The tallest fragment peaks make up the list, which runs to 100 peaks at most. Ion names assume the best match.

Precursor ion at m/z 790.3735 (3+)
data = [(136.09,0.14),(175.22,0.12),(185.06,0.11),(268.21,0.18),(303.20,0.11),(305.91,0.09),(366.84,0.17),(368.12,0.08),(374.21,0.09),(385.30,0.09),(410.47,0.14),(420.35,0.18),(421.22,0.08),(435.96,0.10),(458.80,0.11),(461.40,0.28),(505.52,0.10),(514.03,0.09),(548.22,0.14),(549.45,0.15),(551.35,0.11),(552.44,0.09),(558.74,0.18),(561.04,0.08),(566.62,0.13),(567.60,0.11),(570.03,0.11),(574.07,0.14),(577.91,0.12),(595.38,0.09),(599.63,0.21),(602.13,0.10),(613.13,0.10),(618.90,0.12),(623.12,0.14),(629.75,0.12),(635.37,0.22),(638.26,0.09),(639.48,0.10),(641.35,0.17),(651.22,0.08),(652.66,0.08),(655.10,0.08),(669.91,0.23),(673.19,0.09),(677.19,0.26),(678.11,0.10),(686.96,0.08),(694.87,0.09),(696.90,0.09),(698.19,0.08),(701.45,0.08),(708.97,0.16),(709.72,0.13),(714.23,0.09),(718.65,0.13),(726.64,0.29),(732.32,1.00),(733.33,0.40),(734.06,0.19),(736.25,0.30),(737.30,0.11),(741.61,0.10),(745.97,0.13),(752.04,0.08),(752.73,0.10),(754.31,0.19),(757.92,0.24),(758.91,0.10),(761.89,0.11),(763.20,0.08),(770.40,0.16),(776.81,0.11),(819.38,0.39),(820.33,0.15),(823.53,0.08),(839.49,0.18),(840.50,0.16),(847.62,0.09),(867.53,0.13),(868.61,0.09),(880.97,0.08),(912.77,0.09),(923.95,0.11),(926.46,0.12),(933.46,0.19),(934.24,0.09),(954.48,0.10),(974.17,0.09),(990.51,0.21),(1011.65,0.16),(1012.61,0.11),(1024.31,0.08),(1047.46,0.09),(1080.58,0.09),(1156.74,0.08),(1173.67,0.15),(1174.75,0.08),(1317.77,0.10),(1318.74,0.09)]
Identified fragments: {"732.32": "y8", "733.33": "y8 isotope", "819.38": "y9", "736.25": "b7-18", "461.40": "y5", "757.92": "parent-98^3", "669.91": "b15-98^2", "635.37": "y7", "990.51": "y11", "754.31": "b7", "933.46": "y10", "641.35": "b14-98^2", "770.40": "b17-98^2", "1011.65": "b10", "820.33": "y9 isotope", "410.47": "y9^2", "548.22": "y6", "867.53": "b8", "175.22": "y1", "303.20": "y3", "737.30": "b7-18 isotope", "1012.61": "b10 isotope", "954.48": "b9", "613.13": "b13-98^2", "374.21": "y4", "1047.46": "y12", "1080.58": "b11-18", "752.04": "y17^2"}
Best hit: KRPTSPSISGSGS(+79.97)GGNSPSSSAGAR 70%; or KRPTSPSISGS(+79.97)GSGGNSPSSSAGAR 20%
Same sequence; the site is what is uncertain.
Protein match: Serine/threonine-protein kinase PTK2/STK2 (PTK2, P47116)
Location: 53-77
Protein's organism: Saccharomyces cerevisiae
Measured neutral mass: 2368.099 Da

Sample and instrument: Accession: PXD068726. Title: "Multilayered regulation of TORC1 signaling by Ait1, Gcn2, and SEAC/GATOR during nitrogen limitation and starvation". Sample from Saccharomyces cerevisiae. The study examines how the TORC1 regulators Ait1, Gcn2 and SEAC/GATOR tune TORC1 signalling in budding yeast as cells shift from glutamine to proline medium and then to complete nitrogen starvation. Phosphoproteomics, with total protein measured from the enrichment flow-through, is compared across mutant strains and nitrogen conditions. Digestion enzyme: trypsin. Mass spectrometer: Orbitrap Fusion Lumos. Low-resolution MS/MS; allow 0.5 m/z on fragment masses.